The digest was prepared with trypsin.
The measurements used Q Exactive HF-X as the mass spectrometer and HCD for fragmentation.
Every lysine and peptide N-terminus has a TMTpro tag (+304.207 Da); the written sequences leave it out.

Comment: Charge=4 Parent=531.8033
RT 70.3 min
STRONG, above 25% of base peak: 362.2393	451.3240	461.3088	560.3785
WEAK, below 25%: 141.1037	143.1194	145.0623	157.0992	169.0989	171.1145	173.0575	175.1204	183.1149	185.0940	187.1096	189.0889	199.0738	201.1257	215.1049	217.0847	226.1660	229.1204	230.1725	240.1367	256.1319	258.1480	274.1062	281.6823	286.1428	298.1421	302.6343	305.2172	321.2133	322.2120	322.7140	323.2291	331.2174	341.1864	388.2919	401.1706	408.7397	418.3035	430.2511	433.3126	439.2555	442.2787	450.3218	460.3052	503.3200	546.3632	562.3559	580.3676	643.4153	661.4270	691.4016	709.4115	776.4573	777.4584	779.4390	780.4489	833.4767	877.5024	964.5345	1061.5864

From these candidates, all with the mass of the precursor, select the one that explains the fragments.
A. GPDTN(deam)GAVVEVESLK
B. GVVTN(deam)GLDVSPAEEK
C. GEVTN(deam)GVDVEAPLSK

B. Matched b and y fragment ions: 3 for A, 15 for B and 4 for C.

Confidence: 99%
Fragment assignments:
ion	m/z
y1+	451.3240
y1++	226.1660
y2+	580.3676
y3+	709.4115
y4+	780.4489
y5+	877.5024
y5++	439.2555
y6+	964.5345
b1+	362.2393
b2+	461.3088
b3+	560.3785
b4+	661.4270
b5+	776.4573
b6+	833.4767
b8+	1061.5864
y2-H2O+	562.3559
y2-H2O++	281.6823
y3-H2O+	691.4016
y5-H2O++	430.2511
b4-H2O+	643.4153
a2+	433.3126
int(PA-CO)	141.1037
int(GL-CO)	143.1194
int(N(deam)G-CO)	145.0623
int(SP-CO)	157.0992
int(PA)	169.0989
int(GL)	171.1145
int(N(deam)G)	173.0575
int(VT-H2O)	183.1149
int(SP)	185.0940
int(VS)	187.1096
int(TN(deam)-CO)	189.0889
int(TN(deam)-H2O)	199.0738
int(VT)	201.1257
int(DV)	215.1049
int(TN(deam))	217.0847
int(LD)	229.1204
int(SPA)	256.1319
int(TN(deam)G)	274.1062
int(N(deam)GL)	286.1428
int(PAE)	298.1421
int(N(deam)GLD)	401.1706
tag ion	305.2172